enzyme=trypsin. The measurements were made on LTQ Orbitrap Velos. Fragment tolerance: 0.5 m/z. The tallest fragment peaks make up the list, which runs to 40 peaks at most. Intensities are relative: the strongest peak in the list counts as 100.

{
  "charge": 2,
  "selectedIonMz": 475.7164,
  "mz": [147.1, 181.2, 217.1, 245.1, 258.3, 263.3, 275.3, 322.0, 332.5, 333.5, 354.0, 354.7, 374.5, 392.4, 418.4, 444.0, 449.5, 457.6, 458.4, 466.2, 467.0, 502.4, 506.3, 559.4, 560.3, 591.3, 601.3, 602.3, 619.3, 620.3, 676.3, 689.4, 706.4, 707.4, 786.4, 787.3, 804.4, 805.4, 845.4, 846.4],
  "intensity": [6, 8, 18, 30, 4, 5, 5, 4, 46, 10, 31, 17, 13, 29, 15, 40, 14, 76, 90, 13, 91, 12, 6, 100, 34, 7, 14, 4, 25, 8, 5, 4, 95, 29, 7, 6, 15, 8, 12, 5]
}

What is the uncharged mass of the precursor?
949.418 Da, obtained as 2 × (m/z − 1.00728).

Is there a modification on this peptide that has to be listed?
Yes, namely oxidation on M3.

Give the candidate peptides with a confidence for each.
#1 DEM[Oxidation]GGIGQK (confident, 99%)

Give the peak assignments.
559.4 is y6 | 706.4 is y7 | 467.0 is prec-H2O++ | 560.3 is y6 iso1 | 354.0 is y7++ | 245.1 is b2 | 707.4 is y7 iso1 | 619.3 is b6 | 217.1 is a2 | 804.4 is b8 | 418.4 is y8++ | 601.3 is b6-H2O | 502.4 is y5 | 805.4 is b8 iso1 | 620.3 is b6 iso1 | 591.3 is a6 | 786.4 is b8-H2O | 147.1 is y1 | 506.3 is b5 | 676.3 is b7 | 275.3 is y2 | 602.3 is b6-H2O iso1 | 689.4 is y7-NH3 | 258.3 is y2-NH3

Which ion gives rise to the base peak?
m/z 559.4 is y6: the last 6 residues (GGIGQK), charge 1+.

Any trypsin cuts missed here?
Count: 0.

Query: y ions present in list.
y1, y2, y5, y6, y7 and y8.

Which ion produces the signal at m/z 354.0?
The peak at m/z 354.0 belongs to y7++, i.e. the last 7 residues (MGGIGQK), charge 2+.